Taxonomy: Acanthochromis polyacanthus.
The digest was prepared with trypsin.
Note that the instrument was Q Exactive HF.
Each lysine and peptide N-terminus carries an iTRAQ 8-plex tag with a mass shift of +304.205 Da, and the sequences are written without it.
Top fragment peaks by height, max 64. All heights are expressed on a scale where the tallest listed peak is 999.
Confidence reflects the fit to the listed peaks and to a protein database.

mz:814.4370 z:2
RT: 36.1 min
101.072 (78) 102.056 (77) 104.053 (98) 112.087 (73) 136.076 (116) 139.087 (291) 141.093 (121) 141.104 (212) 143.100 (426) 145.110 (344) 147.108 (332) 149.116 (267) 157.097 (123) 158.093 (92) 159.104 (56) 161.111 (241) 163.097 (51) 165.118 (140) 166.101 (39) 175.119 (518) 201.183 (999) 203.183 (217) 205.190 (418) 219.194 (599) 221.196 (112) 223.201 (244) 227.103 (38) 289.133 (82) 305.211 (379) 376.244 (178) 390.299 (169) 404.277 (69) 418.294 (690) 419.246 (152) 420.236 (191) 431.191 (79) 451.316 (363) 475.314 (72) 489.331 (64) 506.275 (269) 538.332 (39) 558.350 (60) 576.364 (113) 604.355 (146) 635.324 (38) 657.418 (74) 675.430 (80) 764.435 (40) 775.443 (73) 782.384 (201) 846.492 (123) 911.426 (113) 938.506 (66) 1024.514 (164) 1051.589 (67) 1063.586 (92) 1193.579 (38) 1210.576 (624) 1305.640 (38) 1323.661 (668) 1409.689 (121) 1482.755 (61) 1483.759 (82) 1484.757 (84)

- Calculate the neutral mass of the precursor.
  1626.859 Da, i.e. (m/z − 1.00728) × 2.

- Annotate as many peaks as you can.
  418.294 b1 | 1210.576 y10 | 175.119 y1 | 305.211 whole tag | 506.275 y4 | 782.384 y6 | 390.299 a1 | 1024.514 y8 | 419.246 y3 | 604.355 b3 | 846.492 b5 | 576.364 a3 | 911.426 y7 | 104.053 imm. M | 158.093 y1-NH3 | 289.133 y2-NH3 | 102.056 imm. E | 112.087 imm. R-NH3 | 475.314 b2 | 635.324 y5

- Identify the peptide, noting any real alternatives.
  IGELEFESLMR (confident, 99%)

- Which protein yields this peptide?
  Adducin 3 (gamma) a (A0A3Q1EVT6), residues 363 to 373 (not unique: other genes encoding it, 2).

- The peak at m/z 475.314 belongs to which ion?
  The peak at m/z 475.314 belongs to b2, i.e. the first 2 residues (IG), charge 1+.

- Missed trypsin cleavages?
  There are none.